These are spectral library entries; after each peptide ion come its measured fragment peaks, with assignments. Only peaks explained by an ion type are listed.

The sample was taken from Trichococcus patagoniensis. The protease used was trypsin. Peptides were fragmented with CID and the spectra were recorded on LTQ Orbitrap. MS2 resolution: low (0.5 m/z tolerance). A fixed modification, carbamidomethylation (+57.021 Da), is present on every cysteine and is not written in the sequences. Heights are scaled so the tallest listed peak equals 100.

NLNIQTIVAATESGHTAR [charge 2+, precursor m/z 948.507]
• m/z 454.99 intensiteit 8 <b4>
• m/z 541.19 intensiteit 11 <y5>
• m/z 628.36 intensiteit 21 <y6>
• m/z 684.08 intensiteit 9 <b6>
• m/z 757.35 intensiteit 17 <y7>
• m/z 778.12 intensiteit 14 <y15++>
• m/z 779.22 intensiteit 18 <b7-H2O>
• m/z 780.19 intensiteit 24 <b7-NH3>
• m/z 797.14 intensiteit 16 <b7>
• m/z 835.01 intensiteit 22 <y16++>
• m/z 858.44 intensiteit 43 <y8>
• m/z 859.44 intensiteit 8 <y8 13C>
• m/z 896.34 intensiteit 21 <b8>
• m/z 897.35 intensiteit 9 <b8 13C>
• m/z 929.37 intensiteit 63 <y9>
• m/z 939.63 intensiteit 48 <parent-H2O++>
• m/z 967.32 intensiteit 10 <b9>
• m/z 1000.38 intensiteit 82 <y10>
• m/z 1001.50 intensiteit 32 <y10 13C>
• m/z 1021.47 intensiteit 12 <b10-NH3>
• m/z 1038.32 intensiteit 12 <b10>
• m/z 1099.52 intensiteit 100 <y11>
• m/z 1100.58 intensiteit 30 <y11 13C>
• m/z 1212.62 intensiteit 30 <y12>
• m/z 1213.71 intensiteit 9 <y12 13C>
• m/z 1313.67 intensiteit 31 <y13>
• m/z 1314.77 intensiteit 17 <y13 13C>
• m/z 1423.76 intensiteit 8 <y14-H2O>
• m/z 1441.60 intensiteit 37 <y14>
• m/z 1442.68 intensiteit 15 <y14 13C>
Chance of being right: 99%